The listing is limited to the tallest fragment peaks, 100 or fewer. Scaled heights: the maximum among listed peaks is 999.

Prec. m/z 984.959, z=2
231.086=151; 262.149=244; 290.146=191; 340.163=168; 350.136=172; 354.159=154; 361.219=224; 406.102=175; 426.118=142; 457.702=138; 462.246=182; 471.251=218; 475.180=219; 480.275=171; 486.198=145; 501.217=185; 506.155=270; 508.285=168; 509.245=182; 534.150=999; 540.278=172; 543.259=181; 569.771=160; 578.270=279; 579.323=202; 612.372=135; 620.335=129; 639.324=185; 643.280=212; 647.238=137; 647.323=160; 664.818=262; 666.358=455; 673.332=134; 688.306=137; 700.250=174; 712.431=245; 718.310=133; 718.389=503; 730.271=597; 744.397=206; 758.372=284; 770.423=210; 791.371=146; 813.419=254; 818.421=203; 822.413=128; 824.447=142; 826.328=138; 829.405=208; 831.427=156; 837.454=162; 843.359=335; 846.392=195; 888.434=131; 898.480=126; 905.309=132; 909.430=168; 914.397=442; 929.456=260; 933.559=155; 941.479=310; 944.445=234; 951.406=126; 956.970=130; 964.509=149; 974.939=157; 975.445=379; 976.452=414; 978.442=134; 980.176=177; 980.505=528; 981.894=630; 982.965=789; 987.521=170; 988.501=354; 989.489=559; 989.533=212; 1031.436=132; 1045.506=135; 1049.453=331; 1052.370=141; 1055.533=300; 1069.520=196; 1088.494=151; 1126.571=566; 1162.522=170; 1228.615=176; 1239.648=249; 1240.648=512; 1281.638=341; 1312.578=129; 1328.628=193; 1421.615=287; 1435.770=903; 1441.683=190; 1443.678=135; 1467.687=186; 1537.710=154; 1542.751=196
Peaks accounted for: y2 +SR at 262.149, y3 +V at 361.219, y4 +F at 508.285, y5 +A at 579.323, y6 +S at 666.358, y7 +F at 813.419, y8 +Q at 941.479, y8++ at 471.251, y9 +N at 1055.533, y10 +A at 1126.571, y11 +L at 1239.648, y11++ at 620.335, y13 +PV at 1435.770, y13++ at 718.389, b4 at 534.150, b6 +PV at 730.271, b7 +L at 843.359, b8 +A at 914.397, y8-H2O++ at 462.246, y15-H2O++ at 831.427, a4 at 506.155, prec-NH3++ at 976.452
Proposed peptide: C(cam)EDEPVLANQFSAFVSR
Posterior probability: 99%
Molecular formula: C85H129N23O29S | Calculated mass: 1967.9047 Da | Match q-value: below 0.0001 | Precursor neutral mass: 1967.903 Da | Residues the ladder does not order: C1-E4, P5-V6, S16-R17

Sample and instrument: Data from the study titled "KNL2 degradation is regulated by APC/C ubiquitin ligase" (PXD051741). Source organism: Arabidopsis thaliana. Sample conditions: extract: IgG bead affinity purification, in-gel tryptic digest. The proteins were cleaved with trypsin. The mass spectrometer was maXis.